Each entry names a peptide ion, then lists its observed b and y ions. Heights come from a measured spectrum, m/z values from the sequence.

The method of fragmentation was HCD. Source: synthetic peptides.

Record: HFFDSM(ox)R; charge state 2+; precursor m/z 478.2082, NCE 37
175.12 (362) y1
285.13 (1000) b2
409.19 (190) y3
432.20 (52) b3
524.21 (69) y4
547.23 (103) b4
634.26 (17) b5
671.28 (207) y5
818.35 (103) y6

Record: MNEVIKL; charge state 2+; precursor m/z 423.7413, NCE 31
132.10 (280) y1
246.09 (380) b2
260.20 (1000) y2
373.28 (370) y3
375.13 (320) b3
472.35 (140) y4
474.20 (100) b4
601.39 (190) y5
715.43 (360) y6

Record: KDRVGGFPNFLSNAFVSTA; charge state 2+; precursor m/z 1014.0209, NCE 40
191.10 (509) y2
244.13 (151) b2
278.13 (189) y3
400.23 (321) b3
486.26 (773) b9^2
556.32 (113) b5
559.79 (962) b10^2
595.31 (94) y6
613.34 (245) b6
616.33 (415) b11^2
659.85 (226) b12^2
716.87 (189) b13^2
752.39 (340) b14^2
760.41 (1000) b7
857.46 (189) b8
875.46 (94) b16^2
971.51 (736) b9
1118.57 (415) b10
1231.66 (170) b11
1432.73 (94) b13

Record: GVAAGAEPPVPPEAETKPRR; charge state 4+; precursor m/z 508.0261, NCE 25
157.10 (100) b2
175.12 (10) y1
228.13 (130) b3
299.17 (50) b4
356.19 (20) b5
394.22 (570) y10^3
427.23 (20) b6
459.59 (20) y12^3
491.94 (780) y13^3
542.30 (160) y9^2
556.27 (110) b7
590.83 (1000) y10^2
625.00 (10) y18^3
640.36 (40) y11^2
653.33 (90) b8
688.89 (220) y12^2
737.41 (440) y13^2
750.38 (20) b9
801.93 (30) y14^2
849.45 (80) b10

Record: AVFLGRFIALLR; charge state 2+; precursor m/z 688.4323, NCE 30
171.11 (340) b2
175.12 (1000) y1
288.20 (100) y2
318.18 (360) b3
472.32 (80) y4
644.39 (80) b6
732.48 (110) y6
904.54 (120) b8
975.58 (170) b9
1088.66 (310) b10
1201.75 (470) b11

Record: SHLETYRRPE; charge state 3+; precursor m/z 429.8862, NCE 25
225.10 (240) b2
338.18 (30) b3
401.21 (230) y3
411.22 (60) y6^2
467.22 (10) b4
475.74 (120) y7^2
532.28 (1000) y8^2
600.81 (40) y9^2

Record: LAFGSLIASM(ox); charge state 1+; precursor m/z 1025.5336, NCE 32
166.05 (302) y1
185.13 (116) b2
253.09 (709) y2
324.12 (419) y3
332.20 (93) b3
389.22 (163) b4
437.21 (349) y4
476.25 (732) b5
550.29 (81) y5
589.33 (1000) b6
702.42 (233) b7
773.46 (116) b8

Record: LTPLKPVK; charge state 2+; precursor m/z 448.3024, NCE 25
147.11 (20) y1
215.14 (210) b2
341.24 (1000) y6^2
343.23 (60) y3
391.76 (80) y7^2
471.33 (30) y4
584.41 (20) y5
681.47 (580) y6
782.51 (20) y7

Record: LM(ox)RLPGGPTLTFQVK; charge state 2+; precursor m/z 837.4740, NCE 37
147.11 (1000) y1
246.18 (680) y2
261.13 (60) b2
371.21 (50) b7^2
374.24 (250) y3
417.23 (400) b3
419.73 (60) b8^2
470.26 (470) b9^2
521.31 (330) y4
526.80 (250) b10^2
530.31 (360) b4
577.32 (220) b11^2
622.36 (200) y5
684.39 (70) b6
735.44 (50) y6
741.41 (340) b7
933.54 (50) y8
939.51 (370) b9
1052.59 (200) b10
1144.64 (420) y11
1153.64 (200) b11
1300.71 (150) b12

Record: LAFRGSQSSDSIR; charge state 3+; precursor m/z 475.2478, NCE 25
175.12 (40) y1
185.13 (160) b2
288.20 (20) y2
289.15 (20) y5^2
332.67 (20) y6^2
375.24 (110) y3
380.71 (30) b7^2
424.22 (40) b8^2
490.26 (170) y4
546.77 (40) y10^2
577.29 (200) y5
620.31 (1000) y11^2
632.35 (50) b6
655.83 (840) y12^2
664.33 (230) y6
760.41 (70) b7
847.44 (20) b8
936.44 (10) y9

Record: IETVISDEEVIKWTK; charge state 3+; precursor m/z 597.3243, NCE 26
147.11 (60) y1
243.13 (410) b2
248.16 (30) y2
344.18 (70) b3
434.24 (70) y3
443.25 (20) b4
516.79 (10) y8^2
562.33 (60) y4
617.82 (240) y10^2
674.36 (550) y11^2
723.90 (200) y12^2
774.42 (1000) y13^2
838.94 (310) y14^2
903.53 (20) y7
1032.57 (20) y8
1147.60 (10) y9
1234.63 (100) y10
1347.72 (60) y11

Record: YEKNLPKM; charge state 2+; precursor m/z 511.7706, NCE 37
150.06 (270) y1
278.15 (460) y2
293.11 (240) b2
365.72 (60) y6^2
375.21 (1000) y3
488.29 (180) y4
535.25 (370) b4
602.33 (150) y5
648.34 (290) b5
730.43 (430) y6
745.39 (100) b6
859.47 (200) y7

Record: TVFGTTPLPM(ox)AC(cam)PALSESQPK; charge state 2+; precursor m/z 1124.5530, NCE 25
201.12 (60) b2
244.17 (250) y2
348.19 (30) b3
372.22 (10) y3
405.21 (50) b4
459.26 (70) y4
506.26 (80) b5
588.30 (70) y5
607.31 (200) b6
675.33 (180) y6
704.36 (40) b7
716.33 (530) y13^2
772.88 (20) y14^2
788.41 (60) y7
817.45 (240) b8
821.40 (810) y15^2
871.93 (320) y16^2
922.45 (40) y17^2
950.96 (120) y18^2
956.50 (330) y9
1024.49 (450) y19^2
1061.53 (30) b10
1116.54 (200) y10
1132.57 (10) b11
1187.57 (110) y11
1292.60 (70) b12
1334.61 (40) y12
1431.66 (1000) y13
1460.69 (30) b14
1544.74 (30) y14
1573.78 (20) b15
1641.80 (930) y15
1742.85 (70) y16

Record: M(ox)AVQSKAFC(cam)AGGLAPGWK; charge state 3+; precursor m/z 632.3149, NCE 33
147.11 (90) y1
219.08 (340) b2
318.15 (300) b3
333.19 (100) y2
390.21 (80) y3
446.21 (40) b4
487.27 (1000) y4
533.24 (30) b5
558.30 (190) y5
671.39 (60) y6
681.85 (60) y13^2
725.37 (80) y14^2
728.41 (100) y7
732.37 (60) b7
785.43 (350) y8
789.40 (60) y15^2
838.93 (70) y16^2
856.47 (190) y9
879.44 (70) b8
1016.50 (120) y10
1163.57 (100) y11
1234.60 (80) y12
1449.73 (30) y14